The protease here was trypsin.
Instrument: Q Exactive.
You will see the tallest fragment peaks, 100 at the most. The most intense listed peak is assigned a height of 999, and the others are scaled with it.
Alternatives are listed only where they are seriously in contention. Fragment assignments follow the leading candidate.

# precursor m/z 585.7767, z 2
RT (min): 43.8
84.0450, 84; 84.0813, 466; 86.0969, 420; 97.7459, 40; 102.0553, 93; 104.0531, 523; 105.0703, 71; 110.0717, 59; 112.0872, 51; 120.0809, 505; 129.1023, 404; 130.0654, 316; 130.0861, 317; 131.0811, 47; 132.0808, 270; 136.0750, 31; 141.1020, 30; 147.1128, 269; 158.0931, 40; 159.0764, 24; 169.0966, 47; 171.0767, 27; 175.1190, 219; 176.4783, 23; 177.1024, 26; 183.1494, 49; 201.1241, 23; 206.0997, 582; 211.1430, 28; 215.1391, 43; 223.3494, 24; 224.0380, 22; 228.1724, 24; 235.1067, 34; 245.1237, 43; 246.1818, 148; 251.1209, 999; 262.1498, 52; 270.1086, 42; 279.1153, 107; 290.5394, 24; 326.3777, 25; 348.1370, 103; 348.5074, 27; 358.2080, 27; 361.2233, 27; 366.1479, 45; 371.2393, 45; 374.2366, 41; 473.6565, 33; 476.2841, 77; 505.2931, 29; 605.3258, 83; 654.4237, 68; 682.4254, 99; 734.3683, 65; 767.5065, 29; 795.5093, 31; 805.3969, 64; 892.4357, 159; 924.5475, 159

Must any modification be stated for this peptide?
No, none.

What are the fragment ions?
y1 (175.1190), y2 (262.1498), y4 (476.2841), y5 (605.3258), y6 (734.3683), y7 (805.3969), y8 (892.4357), b2 (279.1153), b3 (366.1479), y1-NH3 (158.0931), y2-NH3 (245.1237), y3-NH3 (358.2080), b3-H2O (348.1370), a2 (251.1209), int(SA-CO) (131.0811), int(SA) (159.0764), int(LS) (201.1241), int(TL) (215.1391), int(FS) (235.1067), imm(E-H2O) (84.0450), imm(L/I) (86.0969), imm(E) (102.0553), imm(M) (104.0531), imm(R-NH3) (112.0872), imm(F) (120.0809)

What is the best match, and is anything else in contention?
* MFSAEETLSR (near certain)

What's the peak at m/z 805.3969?
m/z 805.3969 is identified as y7, representing the last 7 residues (AEETLSR), charge 1+.

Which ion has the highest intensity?
m/z 251.1209 is labelled a2, which refers to the first 2 residues (MF), charge 1+, minus CO.

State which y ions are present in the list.
y1, y2, y4, y5, y6, y7 and y8.